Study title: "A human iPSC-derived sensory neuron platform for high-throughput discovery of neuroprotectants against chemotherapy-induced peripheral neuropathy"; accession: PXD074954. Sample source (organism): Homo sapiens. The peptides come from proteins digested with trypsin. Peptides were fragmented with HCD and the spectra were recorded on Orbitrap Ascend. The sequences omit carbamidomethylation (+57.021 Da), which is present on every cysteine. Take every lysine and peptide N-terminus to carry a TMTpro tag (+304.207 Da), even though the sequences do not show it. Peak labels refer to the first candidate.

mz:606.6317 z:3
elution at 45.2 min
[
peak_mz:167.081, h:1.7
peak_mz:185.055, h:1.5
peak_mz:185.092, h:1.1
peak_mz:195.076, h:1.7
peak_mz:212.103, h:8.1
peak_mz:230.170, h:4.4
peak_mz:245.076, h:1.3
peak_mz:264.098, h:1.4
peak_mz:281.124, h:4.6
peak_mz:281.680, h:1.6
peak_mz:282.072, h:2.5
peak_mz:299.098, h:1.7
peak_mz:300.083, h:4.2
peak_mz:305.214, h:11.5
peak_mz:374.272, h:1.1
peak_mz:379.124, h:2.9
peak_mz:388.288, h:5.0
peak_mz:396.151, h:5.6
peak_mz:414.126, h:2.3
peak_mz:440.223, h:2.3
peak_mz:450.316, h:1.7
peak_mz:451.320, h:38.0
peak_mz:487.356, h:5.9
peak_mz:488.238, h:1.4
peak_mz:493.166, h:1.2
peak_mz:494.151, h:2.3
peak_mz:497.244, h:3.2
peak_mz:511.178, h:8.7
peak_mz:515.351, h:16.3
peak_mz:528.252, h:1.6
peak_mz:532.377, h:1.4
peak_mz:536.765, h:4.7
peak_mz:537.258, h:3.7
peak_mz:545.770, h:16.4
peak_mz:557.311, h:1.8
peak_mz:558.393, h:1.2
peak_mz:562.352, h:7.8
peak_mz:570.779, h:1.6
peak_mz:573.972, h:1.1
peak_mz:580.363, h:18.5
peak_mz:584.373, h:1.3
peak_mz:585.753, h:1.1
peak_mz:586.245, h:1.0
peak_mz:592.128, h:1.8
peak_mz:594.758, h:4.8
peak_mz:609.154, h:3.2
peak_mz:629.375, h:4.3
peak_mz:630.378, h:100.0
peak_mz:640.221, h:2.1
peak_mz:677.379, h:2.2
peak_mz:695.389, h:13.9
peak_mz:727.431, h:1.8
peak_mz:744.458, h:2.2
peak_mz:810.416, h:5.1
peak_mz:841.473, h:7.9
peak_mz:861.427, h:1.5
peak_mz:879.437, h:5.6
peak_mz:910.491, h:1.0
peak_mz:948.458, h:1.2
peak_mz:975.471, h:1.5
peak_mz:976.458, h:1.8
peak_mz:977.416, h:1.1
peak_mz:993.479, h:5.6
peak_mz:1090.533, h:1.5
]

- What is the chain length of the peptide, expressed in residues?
  Residue count: 10.

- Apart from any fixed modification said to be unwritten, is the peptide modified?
  Yes, the peptide bears phosphorylation on S6.

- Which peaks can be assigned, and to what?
  y1 +K = 451.320; y2 +E = 580.363; y3 +D = 695.389; y4 +D = 810.416; y5 +S[Phospho] = 977.416; y7 2+ +PN = 594.758; b2 +PL = 515.351; b3 +D = 630.378; b4 +P = 727.431; b5 +N = 841.473; y2-H2O = 562.352; y2-H2O 2+ = 281.680; y3-H2O = 677.379; y5-H3PO4 = 879.437; y5-H3PO4 2+ = 440.223; y6-H3PO4 = 993.479; y6-H3PO4 2+ = 497.244; y7-H3PO4 = 1090.533; y7-H3PO4 2+ = 545.770; y7-H2O 2+ = 585.753; y7-NH3 2+ = 586.245; b6-H3PO4 = 910.491; a1 = 374.272; a2 = 487.356; precursor-H3PO4 3+ = 573.972; int PN = 212.103; int DE = 245.076; int PNS[Phospho]DD = 609.154; whole tag = 305.214

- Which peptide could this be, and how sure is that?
  PLDPNS[Phospho]DDEK
Assignment confidence: firm, 99%

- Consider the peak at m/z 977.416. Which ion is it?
  Peak m/z 977.416 -> y5: the last 5 residues (SDDEK), charge 1+.

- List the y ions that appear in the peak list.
  y1, y2, y3, y4, y5 and y7.

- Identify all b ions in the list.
  b2, b3, b4 and b5.